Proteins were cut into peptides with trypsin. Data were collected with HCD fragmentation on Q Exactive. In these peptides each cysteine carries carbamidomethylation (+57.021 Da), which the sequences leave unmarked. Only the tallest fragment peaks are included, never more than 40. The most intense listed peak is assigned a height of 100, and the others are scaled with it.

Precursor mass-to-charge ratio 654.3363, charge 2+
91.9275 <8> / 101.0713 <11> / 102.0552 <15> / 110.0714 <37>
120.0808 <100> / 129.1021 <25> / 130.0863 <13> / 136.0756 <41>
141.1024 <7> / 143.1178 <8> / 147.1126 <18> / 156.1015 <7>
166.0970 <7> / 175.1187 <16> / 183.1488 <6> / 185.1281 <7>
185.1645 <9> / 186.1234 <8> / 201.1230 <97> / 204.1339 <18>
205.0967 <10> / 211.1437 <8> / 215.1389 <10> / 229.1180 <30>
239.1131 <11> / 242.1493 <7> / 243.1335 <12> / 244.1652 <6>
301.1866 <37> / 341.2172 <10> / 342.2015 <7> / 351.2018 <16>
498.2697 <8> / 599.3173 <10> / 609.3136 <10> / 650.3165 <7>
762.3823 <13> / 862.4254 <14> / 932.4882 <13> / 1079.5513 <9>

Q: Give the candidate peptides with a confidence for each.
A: DIFGLYTFFGK [confident, 99%]

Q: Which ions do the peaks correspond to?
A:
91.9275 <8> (unknown) / 101.0713 <11> (unknown) / 102.0552 <15> (unknown) / 110.0714 <37> (unknown)
120.0808 <100> (immonium F) / 129.1021 <25> (y1-H2O) / 130.0863 <13> (y1-NH3) / 136.0756 <41> (immonium Y)
141.1024 <7> (unknown) / 143.1178 <8> (unknown) / 147.1126 <18> (y1) / 156.1015 <7> (unknown)
166.0970 <7> (unknown) / 175.1187 <16> (unknown) / 183.1488 <6> (unknown) / 185.1281 <7> (unknown)
185.1645 <9> (unknown) / 186.1234 <8> (y2-H2O) / 201.1230 <97> (a2) / 204.1339 <18> (y2)
205.0967 <10> (internal-FG) / 211.1437 <8> (unknown) / 215.1389 <10> (unknown) / 229.1180 <30> (b2)
239.1131 <11> (unknown) / 242.1493 <7> (unknown) / 243.1335 <12> (unknown) / 244.1652 <6> (unknown)
301.1866 <37> (unknown) / 341.2172 <10> (unknown) / 342.2015 <7> (unknown) / 351.2018 <16> (y3)
498.2697 <8> (y4) / 599.3173 <10> (y5) / 609.3136 <10> (unknown) / 650.3165 <7> (unknown)
762.3823 <13> (y6) / 862.4254 <14> (unknown) / 932.4882 <13> (y8) / 1079.5513 <9> (y9)